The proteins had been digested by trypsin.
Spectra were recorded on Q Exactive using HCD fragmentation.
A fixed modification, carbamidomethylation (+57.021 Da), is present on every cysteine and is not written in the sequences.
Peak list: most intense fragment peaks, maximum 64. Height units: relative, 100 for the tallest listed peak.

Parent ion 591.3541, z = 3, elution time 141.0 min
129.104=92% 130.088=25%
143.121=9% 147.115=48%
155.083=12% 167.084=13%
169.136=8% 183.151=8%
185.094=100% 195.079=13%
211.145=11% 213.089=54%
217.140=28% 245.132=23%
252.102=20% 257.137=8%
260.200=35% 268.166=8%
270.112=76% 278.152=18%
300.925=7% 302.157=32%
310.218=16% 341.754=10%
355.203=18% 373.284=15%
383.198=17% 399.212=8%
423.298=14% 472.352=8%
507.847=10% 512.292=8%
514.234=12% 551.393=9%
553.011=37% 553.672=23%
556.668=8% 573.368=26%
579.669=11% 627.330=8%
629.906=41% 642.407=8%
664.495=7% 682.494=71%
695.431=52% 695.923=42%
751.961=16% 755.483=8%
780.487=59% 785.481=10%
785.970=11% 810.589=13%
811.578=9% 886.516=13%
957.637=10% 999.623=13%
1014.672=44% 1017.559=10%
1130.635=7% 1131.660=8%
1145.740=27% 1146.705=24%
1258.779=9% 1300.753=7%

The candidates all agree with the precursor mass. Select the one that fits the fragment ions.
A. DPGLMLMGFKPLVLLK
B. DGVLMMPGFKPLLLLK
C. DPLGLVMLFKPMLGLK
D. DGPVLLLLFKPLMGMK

A: DPGLMLMGFKPLVLLK. Matching b and y ions: 17 for A, 3 for B, 6 for C and 4 for D.

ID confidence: 99%
Identified fragments: 185.094: a2 | 129.104: y1-H2O | 270.112: b3 | 682.494: y6 | 780.487: y14 2+ | 213.089: b2 | 695.431: y12 2+ | 147.115: y1 | 1014.672: y9 | 629.906: y11 2+ | 553.011: y15 3+ | 260.200: y2 | 302.157: internal GLM | 217.140: internal LM-CO | 1145.740: y10 | 573.368: y10 2+ | 130.088: y1-NH3 | 245.132: internal LM | 252.102: b3-H2O | 355.203: a4 | 383.198: b4 | 751.961: y13 2+ | 310.218: internal PLV | 373.284: y3 | 423.298: internal PLVL | 195.079: b2-H2O | 810.589: y7 | 155.083: internal PG | 514.234: b5 | 211.145: internal PL | 341.754: y6 2+ | 507.847: y9 2+ | 268.166: internal PGL | 627.330: b6 | 399.212: internal PGLM | 183.151: internal PL-CO | 512.292: internal PGLML | 472.352: y4